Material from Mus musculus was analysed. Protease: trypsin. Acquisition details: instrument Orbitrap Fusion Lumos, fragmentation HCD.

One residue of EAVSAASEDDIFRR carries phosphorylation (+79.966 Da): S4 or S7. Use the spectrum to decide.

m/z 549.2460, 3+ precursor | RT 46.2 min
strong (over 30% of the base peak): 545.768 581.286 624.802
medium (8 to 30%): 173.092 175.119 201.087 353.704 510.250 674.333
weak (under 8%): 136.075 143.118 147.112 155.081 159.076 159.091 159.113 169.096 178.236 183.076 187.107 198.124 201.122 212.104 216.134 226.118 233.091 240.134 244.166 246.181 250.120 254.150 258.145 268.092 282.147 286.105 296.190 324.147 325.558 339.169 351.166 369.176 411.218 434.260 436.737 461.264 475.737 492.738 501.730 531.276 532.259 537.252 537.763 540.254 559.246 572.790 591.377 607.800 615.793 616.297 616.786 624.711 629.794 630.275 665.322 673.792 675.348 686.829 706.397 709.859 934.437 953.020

Localization to S7 is in line with y8 2+ at 559.246 and y10 2+ at 630.275; localization to S4 is not. It sits on S7: EAVSAAS[+79.9663]EDDIFRR.

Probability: 99%
Assigned peaks: 159.076 internal SA | 159.113 internal VS-CO | 169.096 internal VS-H2O | 173.092 a2 | 175.119 y1 | 183.076 b2-H2O | 187.107 internal VS | 201.087 b2 | 240.134 internal AVS-H2O | 258.145 internal AVS | 282.147 b3-H2O | 296.190 y4 2+ | 353.704 y5 2+ | 369.176 b4-H2O | 411.218 y6 2+ | 461.264 y3-NH3 | 475.737 y7 2+ | 510.250 y8-H3PO4 2+ | 545.768 y9-H3PO4 2+ | 559.246 y8 2+ | 581.286 y10-H3PO4 2+ | 591.377 y4 | 624.802 y11-H3PO4 2+ | 630.275 y10 2+ | 673.792 y11 2+ | 674.333 y12-H3PO4 2+ | 706.397 y5 | 709.859 y13-H3PO4 2+